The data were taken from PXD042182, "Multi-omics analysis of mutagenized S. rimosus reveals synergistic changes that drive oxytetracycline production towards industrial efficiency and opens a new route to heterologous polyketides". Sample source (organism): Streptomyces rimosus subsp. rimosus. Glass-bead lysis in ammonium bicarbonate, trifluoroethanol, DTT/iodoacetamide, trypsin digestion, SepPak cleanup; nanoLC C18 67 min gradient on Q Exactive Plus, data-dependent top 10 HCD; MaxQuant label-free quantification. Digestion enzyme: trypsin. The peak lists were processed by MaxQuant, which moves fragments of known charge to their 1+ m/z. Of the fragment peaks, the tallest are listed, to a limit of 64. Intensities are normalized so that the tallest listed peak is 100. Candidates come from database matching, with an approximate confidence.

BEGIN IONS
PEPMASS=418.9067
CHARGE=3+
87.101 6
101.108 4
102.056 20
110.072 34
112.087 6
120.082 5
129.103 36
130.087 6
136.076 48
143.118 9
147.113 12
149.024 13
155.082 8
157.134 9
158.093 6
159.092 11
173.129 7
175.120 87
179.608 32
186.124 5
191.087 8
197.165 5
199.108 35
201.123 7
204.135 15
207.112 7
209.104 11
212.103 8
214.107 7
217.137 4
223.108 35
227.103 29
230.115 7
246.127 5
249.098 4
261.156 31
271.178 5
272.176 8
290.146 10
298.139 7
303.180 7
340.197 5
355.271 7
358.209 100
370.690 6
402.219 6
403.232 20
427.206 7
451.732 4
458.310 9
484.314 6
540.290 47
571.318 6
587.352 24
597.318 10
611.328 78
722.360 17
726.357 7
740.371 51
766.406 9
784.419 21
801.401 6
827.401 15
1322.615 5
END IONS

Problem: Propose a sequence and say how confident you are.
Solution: KLIEEGGGIPGGK (0.99)

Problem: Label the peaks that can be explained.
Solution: 358.209 -> y4 | 129.103 -> y1-H2O | 179.608 -> y4^2 | 261.156 -> y3 | 784.419 -> b8 | 102.056 -> E immonium | 204.135 -> y2 | 147.113 -> y1 | 766.406 -> b8-H2O | 212.103 -> internal PGG | 355.271 -> b3 | 130.087 -> y1-NH3 | 484.314 -> b4 | 186.124 -> y2-H2O | 340.197 -> y4-H2O | 101.108 -> a1

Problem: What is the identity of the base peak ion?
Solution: Peak at m/z 358.209, assigned y4: the last 4 residues (PGGK), charge 1+.

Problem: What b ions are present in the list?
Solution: b3, b4 and b8.

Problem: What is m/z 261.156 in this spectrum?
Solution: m/z 261.156 is identified as y3, representing the last 3 residues (GGK), charge 1+.

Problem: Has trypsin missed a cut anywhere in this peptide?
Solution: 1, namely after K1.